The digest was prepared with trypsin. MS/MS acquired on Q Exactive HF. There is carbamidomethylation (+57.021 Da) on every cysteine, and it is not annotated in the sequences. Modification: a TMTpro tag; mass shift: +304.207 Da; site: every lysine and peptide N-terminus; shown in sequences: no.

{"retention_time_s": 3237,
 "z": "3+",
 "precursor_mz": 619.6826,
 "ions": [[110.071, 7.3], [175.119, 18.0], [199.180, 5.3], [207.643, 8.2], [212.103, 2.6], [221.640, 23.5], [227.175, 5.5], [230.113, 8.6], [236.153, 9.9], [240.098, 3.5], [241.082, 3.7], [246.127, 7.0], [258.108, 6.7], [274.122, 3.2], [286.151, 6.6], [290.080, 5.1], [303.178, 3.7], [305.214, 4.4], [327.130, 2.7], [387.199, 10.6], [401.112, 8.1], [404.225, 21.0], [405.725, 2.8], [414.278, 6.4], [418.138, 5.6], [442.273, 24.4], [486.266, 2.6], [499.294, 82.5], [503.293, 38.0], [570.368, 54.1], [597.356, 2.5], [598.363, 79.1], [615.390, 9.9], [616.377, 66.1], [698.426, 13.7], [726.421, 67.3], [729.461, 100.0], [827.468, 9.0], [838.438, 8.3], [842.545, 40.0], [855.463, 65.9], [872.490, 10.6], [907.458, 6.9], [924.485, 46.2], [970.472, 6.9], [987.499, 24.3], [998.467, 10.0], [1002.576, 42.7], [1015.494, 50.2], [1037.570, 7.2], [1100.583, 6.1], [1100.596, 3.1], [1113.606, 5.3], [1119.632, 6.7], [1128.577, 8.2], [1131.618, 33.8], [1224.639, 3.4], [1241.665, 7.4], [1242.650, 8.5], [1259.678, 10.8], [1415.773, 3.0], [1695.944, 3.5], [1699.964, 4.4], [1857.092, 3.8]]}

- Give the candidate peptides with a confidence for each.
  HGVQECILLVTQR 0.99

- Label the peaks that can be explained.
  110.07 imm(H) | 175.12 y1+ | 199.18 internal IL-CO | 212.10 internal TQ-H2O | 221.64 b1++ | 227.18 internal IL | 230.11 internal TQ | 240.10 internal QE-H2O | 246.13 internal CI-CO | 258.11 internal QE | 274.12 internal CI | 286.15 y2-NH3+ | 290.08 internal EC | 303.18 y2+ | 305.21 intact tag | 387.20 y3-NH3+ | 404.23 y3+ | 414.28 a1+ | 418.14 internal QEC | 442.27 b1+ | 486.27 y4-NH3+ | 499.29 b2+ | 503.29 y4+ | 570.37 a3+ | 598.36 b3+ | 616.38 y5+ | 698.43 a4+ | 726.42 b4+ | 729.46 y6+ | 827.47 a5+ | 838.44 b5-NH3+ | 842.55 y7+ | 855.46 b5+ | 987.50 a6+ | 998.47 b6-NH3+ | 1002.58 y8+ | 1015.49 b6+ | 1100.58 a7+ | 1113.61 y9-H2O+ | 1128.58 b7+ | 1131.62 y9+ | 1224.64 b8-NH3+ | 1241.67 b8+ | 1242.65 y10-NH3+ | 1259.68 y10+ | 1415.77 y12+

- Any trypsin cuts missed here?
  There are none.

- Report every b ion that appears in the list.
  b1, b2, b3, b4, b5, b6, b7 and b8.